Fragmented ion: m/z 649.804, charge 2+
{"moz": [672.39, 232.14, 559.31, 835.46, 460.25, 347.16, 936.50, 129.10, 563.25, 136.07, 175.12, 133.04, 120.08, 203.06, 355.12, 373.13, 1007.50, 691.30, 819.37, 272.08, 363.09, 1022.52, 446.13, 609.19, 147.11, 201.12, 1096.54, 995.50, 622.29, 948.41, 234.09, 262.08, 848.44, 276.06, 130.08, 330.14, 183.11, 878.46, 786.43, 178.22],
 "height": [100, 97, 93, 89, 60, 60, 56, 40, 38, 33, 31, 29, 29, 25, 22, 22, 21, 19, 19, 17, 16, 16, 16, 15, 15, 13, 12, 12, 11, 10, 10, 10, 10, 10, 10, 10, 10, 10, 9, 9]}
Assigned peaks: 672.39 -> y6+ | 232.14 -> y2+ | 559.31 -> y5+ | 835.46 -> y7+ | 460.25 -> y4+ | 347.16 -> y3+ | 936.50 -> y8+ | 136.07 -> Y immonium | 175.12 -> y1+ | 133.04 -> C(cam) immonium | 203.06 -> b2+ | 363.09 -> b3+ | 446.13 -> b4-H2O+ | 609.19 -> b5-H2O+ | 1096.54 -> y9+ | 234.09 -> int C[+57.0215]T-CO | 262.08 -> int C[+57.0215]T | 276.06 -> int DC[+57.0215] | 330.14 -> y3-NH3+
Proposed sequence: SDC[+57.0215]TYIVLN[+0.9840]GR (prob. 99%)
PTMs: carbamidomethylation on C3 and deamidation on N9; Molecular formula: C54H87N15O20S; Calculated monoisotopic mass: 1297.5973 Da; Share of listed intensity explained: 68%; Organism: Homo sapiens; Residues whose order the peaks leave open: S1-D2

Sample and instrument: Species sampled: Homo sapiens. Sample conditions: material: retinal pigment epithelium, organelle-enriched fraction; clinical group: no AMD (Minnesota Grading System stage 1). The protein sample was treated with trypsin for digestion. Note that the instrument was Orbitrap Fusion Lumos.